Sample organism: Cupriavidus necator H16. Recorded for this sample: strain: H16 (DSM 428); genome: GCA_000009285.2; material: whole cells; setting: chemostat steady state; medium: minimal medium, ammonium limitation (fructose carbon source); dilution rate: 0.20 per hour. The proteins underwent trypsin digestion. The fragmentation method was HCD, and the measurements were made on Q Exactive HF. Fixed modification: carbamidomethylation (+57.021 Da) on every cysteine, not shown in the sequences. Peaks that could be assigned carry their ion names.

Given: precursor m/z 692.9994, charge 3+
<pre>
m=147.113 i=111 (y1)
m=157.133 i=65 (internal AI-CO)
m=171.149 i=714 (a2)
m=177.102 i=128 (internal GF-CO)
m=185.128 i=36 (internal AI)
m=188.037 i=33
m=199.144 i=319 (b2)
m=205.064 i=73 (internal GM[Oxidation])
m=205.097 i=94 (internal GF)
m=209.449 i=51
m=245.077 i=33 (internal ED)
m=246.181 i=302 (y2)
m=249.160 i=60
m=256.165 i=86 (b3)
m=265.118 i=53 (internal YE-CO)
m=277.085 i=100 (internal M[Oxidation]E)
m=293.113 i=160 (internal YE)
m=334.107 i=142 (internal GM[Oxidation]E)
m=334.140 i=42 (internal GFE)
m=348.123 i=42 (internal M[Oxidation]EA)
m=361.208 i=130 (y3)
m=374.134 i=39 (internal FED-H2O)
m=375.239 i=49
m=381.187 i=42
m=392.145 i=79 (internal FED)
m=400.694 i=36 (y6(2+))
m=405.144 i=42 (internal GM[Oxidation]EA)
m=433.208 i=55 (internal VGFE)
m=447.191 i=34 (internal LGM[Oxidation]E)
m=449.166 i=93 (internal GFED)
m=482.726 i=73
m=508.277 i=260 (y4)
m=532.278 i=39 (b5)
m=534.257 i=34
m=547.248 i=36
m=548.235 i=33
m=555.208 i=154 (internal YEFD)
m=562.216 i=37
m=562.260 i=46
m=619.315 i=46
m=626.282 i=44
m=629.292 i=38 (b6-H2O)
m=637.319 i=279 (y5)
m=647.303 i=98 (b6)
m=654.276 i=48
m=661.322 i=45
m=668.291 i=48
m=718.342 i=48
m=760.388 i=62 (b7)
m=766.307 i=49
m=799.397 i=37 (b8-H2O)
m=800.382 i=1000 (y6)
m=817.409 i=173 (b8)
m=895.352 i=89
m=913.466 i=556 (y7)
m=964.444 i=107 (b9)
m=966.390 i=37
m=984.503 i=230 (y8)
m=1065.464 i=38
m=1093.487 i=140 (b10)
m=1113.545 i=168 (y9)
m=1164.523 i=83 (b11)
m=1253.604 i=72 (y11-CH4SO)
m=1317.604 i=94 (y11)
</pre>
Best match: VVGFEDLGM[Oxidation]EAIYEFDVK (99%)
PTMs: oxidation on M9 | Chemical formula: C95H141N19O31S | Precursor mass error: +0.1 ppm | Share of listed intensity explained: 87% | Bond coverage: 15 of 17 | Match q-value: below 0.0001 | Observed mass: 2075.976 Da